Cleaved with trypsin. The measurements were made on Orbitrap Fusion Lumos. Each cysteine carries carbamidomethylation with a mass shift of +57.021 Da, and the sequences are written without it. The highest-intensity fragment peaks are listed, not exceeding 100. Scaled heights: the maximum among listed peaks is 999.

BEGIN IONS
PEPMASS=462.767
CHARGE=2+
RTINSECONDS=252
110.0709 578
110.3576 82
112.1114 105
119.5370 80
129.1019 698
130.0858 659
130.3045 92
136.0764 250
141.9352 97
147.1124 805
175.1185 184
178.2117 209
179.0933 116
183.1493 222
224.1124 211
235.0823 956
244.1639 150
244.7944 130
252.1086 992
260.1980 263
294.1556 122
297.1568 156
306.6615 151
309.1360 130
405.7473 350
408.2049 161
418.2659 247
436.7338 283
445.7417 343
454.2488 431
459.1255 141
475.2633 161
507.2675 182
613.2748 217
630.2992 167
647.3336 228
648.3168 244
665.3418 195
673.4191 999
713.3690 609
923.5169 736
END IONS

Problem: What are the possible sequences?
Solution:
1. NHGVVSALK (99%)

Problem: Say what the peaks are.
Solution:
* 110.07 = Imm-H
* 129.10 = y1-18
* 130.09 = y1-17
* 147.11 = y1
* 224.11 = a2
* 235.08 = b2-17
* 252.11 = b2
* 260.20 = y2
* 294.16 = internal HGV
* 309.14 = b3
* 405.75 = y8^2+
* 408.20 = b4
* 418.27 = y4
* 454.25 = prec-17^2+
* 507.27 = b5
* 647.33 = b7-18
* 648.32 = b7-17
* 665.34 = b7
* 673.42 = y7

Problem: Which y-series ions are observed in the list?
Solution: y1, y2, y4, y7 and y8.

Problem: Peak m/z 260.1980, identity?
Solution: The peak at m/z 260.1980 is the ion y2, which here means the last 2 residues (LK), charge 1+.

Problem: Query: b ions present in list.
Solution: b2, b3, b4, b5 and b7.

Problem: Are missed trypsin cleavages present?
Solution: No missed sites.